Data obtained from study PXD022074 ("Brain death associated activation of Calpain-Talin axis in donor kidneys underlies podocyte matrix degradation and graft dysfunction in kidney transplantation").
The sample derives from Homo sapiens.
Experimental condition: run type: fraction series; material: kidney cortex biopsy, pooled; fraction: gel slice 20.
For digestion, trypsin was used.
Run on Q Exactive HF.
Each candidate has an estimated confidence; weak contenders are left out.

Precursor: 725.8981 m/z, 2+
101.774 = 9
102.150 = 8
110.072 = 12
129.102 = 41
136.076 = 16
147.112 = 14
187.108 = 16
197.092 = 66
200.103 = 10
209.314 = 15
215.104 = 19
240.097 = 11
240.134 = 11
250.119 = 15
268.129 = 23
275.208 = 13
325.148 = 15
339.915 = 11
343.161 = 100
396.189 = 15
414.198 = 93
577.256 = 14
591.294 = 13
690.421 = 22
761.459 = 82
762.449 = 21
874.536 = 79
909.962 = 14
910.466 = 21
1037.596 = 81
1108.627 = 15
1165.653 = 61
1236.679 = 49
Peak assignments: 129.102: y1-H2O | 136.076: imm(Y) | 147.112: y1 | 187.108: a2 | 197.092: b2-H2O | 200.103: internal AGA | 215.104: b2 | 268.129: b3-H2O | 275.208: y2 | 325.148: b4-H2O | 343.161: b4 | 396.189: b5-H2O | 414.198: b5 | 577.256: b6 | 690.421: y6 | 761.459: y7 | 874.536: y8 | 1037.596: y9 | 1108.627: y10 | 1165.653: y11 | 1236.679: y12
Rank 1: [Acetyl]-ATAGAYIASQTVKK
Probability: 0.85
Modified residues: acetylation on the N-terminus | Chemical formula: C64H107N17O21 | Calculated monoisotopic mass: 1449.7827 Da | Error: -0.8 ppm | Explained intensity: 84% | Bond coverage: 9 of 13 | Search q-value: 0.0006 | Protein match: Proteasome subunit beta type-5 (PSMB5, P28074) | Protein's organism: Homo sapiens | Neutral mass: 1449.782 Da